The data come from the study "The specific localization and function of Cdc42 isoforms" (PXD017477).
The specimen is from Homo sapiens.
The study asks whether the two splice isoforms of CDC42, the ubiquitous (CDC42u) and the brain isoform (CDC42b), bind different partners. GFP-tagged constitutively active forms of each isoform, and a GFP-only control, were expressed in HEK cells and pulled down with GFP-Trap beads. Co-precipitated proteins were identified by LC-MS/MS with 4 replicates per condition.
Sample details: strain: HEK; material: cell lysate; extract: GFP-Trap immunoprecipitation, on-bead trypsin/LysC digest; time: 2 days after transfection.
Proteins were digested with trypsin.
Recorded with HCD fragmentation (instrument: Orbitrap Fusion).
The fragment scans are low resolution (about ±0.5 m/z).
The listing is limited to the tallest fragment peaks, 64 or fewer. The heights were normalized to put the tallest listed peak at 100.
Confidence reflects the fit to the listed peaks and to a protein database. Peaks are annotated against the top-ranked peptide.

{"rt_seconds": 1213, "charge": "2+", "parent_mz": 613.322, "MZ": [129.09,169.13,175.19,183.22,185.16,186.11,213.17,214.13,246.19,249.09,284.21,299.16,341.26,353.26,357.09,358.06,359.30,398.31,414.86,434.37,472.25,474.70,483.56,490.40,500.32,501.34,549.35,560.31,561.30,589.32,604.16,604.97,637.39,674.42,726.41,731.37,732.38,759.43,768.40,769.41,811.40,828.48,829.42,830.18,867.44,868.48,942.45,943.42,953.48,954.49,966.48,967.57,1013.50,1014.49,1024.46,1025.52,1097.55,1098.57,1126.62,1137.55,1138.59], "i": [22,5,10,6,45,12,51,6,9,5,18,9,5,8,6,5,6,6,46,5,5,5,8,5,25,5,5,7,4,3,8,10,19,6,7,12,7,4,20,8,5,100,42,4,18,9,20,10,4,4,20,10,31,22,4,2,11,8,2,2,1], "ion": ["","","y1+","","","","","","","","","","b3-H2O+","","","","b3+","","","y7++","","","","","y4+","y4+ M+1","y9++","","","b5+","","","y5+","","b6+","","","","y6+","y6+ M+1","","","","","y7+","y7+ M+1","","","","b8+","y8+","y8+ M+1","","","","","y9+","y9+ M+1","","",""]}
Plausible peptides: {"KMVVMHPMPR": "confident"}
Elemental formula: C53H92N16O11S3; Theoretical neutral mass: 1224.6294 Da; Bond coverage: 8 of 9; From protein: Multifunctional protein CAD (CAD, P27708); Protein positions: 2178-2187; Protein's organism: Homo sapiens; Neutral mass: 1224.629 Da